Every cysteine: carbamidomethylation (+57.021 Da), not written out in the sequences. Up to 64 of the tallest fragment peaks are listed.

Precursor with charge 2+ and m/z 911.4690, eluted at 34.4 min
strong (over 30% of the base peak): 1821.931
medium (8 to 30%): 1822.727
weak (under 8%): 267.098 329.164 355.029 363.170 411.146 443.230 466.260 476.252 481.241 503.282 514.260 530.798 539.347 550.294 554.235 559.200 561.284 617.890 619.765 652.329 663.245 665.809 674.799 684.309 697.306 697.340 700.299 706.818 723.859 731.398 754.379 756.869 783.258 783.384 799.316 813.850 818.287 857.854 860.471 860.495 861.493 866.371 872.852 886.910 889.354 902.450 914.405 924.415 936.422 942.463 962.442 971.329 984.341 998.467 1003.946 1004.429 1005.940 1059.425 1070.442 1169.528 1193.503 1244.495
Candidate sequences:
#1 GYAAQEKDVLTAVTEAR 0.60
#2 anything else 0.40
Precursor neutral mass: 1820.923 Da
Marked peaks:
- b4, 363.17
- y4, 476.25
- y8, 860.50
- p-H2O^2, 902.45
- b9, 962.44
- p, 1821.93

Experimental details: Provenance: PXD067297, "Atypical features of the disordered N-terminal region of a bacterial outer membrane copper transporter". The sample derives from Caulobacter vibrioides NA1000. Sample conditions: strain: NA1000; medium: PYE. The digest was prepared with trypsin. For these measurements the instrument was timsTOF Pro.